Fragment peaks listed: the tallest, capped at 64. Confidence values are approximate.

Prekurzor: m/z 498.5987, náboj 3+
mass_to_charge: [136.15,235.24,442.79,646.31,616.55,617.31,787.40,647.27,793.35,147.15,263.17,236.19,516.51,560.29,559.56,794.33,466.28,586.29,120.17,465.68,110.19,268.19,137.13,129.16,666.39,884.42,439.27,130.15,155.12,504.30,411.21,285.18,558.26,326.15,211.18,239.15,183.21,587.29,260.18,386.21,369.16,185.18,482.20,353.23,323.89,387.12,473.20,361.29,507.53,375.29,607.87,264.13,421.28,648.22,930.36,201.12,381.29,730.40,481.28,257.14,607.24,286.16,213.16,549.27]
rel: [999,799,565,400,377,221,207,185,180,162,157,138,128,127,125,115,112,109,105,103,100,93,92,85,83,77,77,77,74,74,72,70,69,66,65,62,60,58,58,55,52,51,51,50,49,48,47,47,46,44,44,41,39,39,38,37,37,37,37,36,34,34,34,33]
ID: YVLSTHFPGMTIK (confidence 99%)
Modifications: none; Chemical formula: C70H108N16O18S; Intensity explained: 55%; Backbone bonds with an ion: 10 of 12; Protein match: 5' nucleotidase, deoxy (Pyrimidine), cytosolic type C protein (NT5C) (SPN3US_0248, G5DEZ1); Taxon: Salmonella phage; Precursor neutral mass: 1492.774 Da
Identified fragments:
147.15: y1
260.18: y2
361.29: y3
549.27: y5
646.31: y6
323.89: y6 2+
793.35: y7
930.36: y8
465.68: y8 2+
516.51: y9 2+
559.56: y10 2+
616.55: y11 2+
263.17: b2
473.20: b8 2+
129.16: y1-H2O
235.24: a2
110.19: immonium H
120.17: immonium F
136.15: immonium Y
647.27: y6 iso1
794.33: y7 iso1

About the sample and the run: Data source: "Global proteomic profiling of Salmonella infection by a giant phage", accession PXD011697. Organism of origin: Salmonella phage SPN3US. Conditions of this sample: material: cells; medium: M9CA medium with glucose. The proteins had been digested by trypsin. Mass spectrometer used: Orbitrap Fusion Lumos. MS2 resolution: low (0.5 m/z tolerance).